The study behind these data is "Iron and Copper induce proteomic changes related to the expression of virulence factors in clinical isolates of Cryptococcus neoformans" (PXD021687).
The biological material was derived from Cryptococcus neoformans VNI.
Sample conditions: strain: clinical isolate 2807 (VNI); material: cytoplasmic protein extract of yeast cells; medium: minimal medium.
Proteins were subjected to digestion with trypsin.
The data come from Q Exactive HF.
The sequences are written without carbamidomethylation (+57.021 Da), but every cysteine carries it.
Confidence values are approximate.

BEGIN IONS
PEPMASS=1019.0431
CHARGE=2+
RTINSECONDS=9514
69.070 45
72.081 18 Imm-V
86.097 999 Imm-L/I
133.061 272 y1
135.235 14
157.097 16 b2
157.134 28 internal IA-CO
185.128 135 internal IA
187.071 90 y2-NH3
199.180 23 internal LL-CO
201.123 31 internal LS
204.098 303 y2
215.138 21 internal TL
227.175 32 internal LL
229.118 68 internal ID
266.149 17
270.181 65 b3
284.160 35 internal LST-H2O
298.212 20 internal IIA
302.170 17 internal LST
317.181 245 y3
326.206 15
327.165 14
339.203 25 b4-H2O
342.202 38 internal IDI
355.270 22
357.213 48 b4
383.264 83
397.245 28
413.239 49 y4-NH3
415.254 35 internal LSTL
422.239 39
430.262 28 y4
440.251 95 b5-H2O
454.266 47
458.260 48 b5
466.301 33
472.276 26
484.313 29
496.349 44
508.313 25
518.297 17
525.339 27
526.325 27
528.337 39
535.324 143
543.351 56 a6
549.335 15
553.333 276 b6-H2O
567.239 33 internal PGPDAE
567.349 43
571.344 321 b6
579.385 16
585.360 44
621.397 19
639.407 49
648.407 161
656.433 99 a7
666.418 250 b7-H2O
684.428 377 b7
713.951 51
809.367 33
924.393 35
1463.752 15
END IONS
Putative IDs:
  GVLSTLLPGPDAEEIDIIAN	highly likely, 95%
Modified residues: none
Chemical formula: C90H149N21O32
Calculated monoisotopic mass: 2036.0678 Da
Precursor error: +1.9 ppm
Explained intensity: 78%
Bond coverage: 10 of 19
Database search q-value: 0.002
Protein: Phosphoserine phosphatase (CNAG_07740, J9VQI2)
Location: 125-144
Precursor neutral mass: 2036.072 Da
Residues whose order the peaks leave open: G1-V2, P8-D16